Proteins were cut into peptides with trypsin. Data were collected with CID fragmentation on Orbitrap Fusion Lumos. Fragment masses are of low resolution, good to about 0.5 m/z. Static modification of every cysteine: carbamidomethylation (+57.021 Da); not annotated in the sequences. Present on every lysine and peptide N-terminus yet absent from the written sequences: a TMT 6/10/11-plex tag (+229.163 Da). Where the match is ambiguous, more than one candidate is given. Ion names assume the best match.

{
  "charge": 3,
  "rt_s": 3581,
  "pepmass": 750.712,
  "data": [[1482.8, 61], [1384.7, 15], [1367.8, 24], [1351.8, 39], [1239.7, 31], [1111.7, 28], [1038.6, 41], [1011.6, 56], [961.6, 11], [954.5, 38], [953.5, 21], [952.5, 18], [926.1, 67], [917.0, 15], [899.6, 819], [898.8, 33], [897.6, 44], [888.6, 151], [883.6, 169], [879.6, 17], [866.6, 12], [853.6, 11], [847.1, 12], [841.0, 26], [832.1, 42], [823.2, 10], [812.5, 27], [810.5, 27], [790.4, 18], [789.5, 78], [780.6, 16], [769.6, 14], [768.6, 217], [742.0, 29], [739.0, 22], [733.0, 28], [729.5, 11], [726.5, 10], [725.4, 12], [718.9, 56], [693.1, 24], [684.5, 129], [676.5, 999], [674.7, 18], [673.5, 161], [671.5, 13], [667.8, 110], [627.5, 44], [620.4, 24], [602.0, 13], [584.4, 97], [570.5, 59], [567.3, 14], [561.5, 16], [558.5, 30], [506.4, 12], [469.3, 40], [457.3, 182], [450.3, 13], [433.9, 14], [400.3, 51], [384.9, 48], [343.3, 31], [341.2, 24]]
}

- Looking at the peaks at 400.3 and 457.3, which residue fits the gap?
  The peaks are 57.0 apart, matching glycine (G) with residue mass 57.0.

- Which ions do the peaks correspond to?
    384.9 y8 2+
  400.3 y4
  457.3 y5
  558.5 b3
  620.4 b9 2+
  667.8 y13-H2O 2+ or y13-NH3 2+
  671.5 y7
  673.5 b4
  674.7 b4 isotope
  676.5 y13 2+
  684.5 b10 2+
  742.0 b11 2+
  768.6 y8
  769.6 y8 isotope
  789.5 y15 2+
  832.1 b13-H2O 2+
  841.0 b13 2+
  883.6 y9
  888.6 b14-H2O 2+
  897.6 b14 2+
  899.6 b6
  926.1 b15 2+
  1011.6 y10
  1038.6 b18 2+
  1111.7 b8
  1239.7 b9
  1351.8 y13
  1367.8 b10
  1482.8 b11

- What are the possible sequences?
  #1 LSQDPEPDQQDPTLGGPAR - 99%